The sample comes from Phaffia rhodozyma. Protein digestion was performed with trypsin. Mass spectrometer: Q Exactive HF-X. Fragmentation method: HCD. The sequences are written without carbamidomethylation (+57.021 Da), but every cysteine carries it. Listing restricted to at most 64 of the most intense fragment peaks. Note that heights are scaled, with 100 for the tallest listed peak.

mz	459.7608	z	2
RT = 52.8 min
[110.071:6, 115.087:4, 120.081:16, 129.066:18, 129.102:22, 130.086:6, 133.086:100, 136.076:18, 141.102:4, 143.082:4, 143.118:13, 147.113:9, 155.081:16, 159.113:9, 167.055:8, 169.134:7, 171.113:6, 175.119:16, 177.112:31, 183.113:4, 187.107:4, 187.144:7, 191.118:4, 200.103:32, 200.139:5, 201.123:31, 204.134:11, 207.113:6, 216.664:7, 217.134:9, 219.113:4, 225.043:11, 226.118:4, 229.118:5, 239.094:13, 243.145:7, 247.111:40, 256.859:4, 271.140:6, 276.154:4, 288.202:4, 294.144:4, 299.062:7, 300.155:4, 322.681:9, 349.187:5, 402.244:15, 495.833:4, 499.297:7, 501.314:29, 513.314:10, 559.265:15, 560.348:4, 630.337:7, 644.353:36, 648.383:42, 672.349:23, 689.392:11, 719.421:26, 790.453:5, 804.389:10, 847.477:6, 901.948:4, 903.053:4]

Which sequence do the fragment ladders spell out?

The precursor has m/z 459.7608 and charge 2+, which gives a neutral mass of 917.507 Da.

y-ion ladder, read starting at the C-terminus, from H2O plus a proton (19.018):
y1 175.119: +156.101 = R
y2 288.202: +113.083 = L/I
y3 402.244: +114.042 = N
y4 501.314: +99.070 = V
y5 648.383: +147.069 = F
y6 719.421: +71.038 = A
y7 790.453: +71.032 = A
y8 847.477: +57.024 = G
From the end of the y ladder to the whole peptide (MH+): 71.04 = A

Series: b; read from: N-terminus; start: a proton (1.007):
b? 129.066: +128.059 = a gap that fits Q, or A + G (order open)
b? 200.103: +71.037 = A
b? 271.140: +71.037 = A

Match = AGAAFVNLR, mass (calc.) = 917.508 Da. The masses do not tell L from I, so that choice is not read from the ladders.

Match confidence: secure
Fragment ions: 175.119 [y1] | 288.202 [y2] | 402.244 [y3] | 501.314 [y4] | 648.383 [y5] | 719.421 [y6] | 790.453 [y7] | 847.477 [y8] | 129.066 [b2] | 200.103 [b3] | 271.140 [b4] | 243.145 [a4] | 120.081 [imm. F]